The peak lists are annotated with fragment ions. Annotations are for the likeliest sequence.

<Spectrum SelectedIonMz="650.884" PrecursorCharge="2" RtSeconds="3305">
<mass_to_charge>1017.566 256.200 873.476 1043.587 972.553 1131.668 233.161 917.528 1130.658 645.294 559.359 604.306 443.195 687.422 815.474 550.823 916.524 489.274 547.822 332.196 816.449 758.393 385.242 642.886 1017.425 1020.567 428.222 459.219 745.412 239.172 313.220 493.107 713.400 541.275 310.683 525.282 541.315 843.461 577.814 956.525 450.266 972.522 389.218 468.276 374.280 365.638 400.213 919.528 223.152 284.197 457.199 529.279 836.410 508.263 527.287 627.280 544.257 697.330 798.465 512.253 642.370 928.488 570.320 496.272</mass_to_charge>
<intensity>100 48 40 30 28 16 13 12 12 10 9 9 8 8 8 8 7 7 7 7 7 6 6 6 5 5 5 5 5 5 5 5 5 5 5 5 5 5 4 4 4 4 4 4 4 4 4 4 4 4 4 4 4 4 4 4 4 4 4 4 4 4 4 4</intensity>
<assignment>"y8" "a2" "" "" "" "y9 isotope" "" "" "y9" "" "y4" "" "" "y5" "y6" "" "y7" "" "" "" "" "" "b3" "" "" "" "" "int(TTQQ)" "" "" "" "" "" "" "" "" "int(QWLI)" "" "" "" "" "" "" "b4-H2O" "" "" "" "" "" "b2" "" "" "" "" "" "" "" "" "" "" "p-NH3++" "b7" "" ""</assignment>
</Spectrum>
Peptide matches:
- [Carbamidomethyl]-LITTQQWLIK, probability 85%
Modifications: carbamidomethylation on the N-terminus
Elemental formula: C61H101N15O16
Theoretical neutral mass: 1299.7551 Da
Protein: ATP synthase F(0) complex subunit a (MT-ATP6, P00846)
Protein's organism: Homo sapiens
Precursor neutral mass: 1299.753 Da

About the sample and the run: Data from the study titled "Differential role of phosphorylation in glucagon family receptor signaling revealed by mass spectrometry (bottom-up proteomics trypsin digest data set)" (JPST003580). Organism of origin: Homo sapiens. FreeStyle 293-F lysates; anti-FLAG (or streptavidin) enrichment on AssayMap Bravo; reduction, alkylation, trypsin/Lys-C digest; nanoElute C18 80 min gradient on timsTOF Pro, DDA-PASEF and DIA-PASEF; Mascot search and Skyline quantification. Experimental condition: strain: FreeStyle 293-F; material: cells; treatment: biotinylated GCGR agonist; dose: 1 µM; time: 10 min. Enzyme used for proteolysis: trypsin.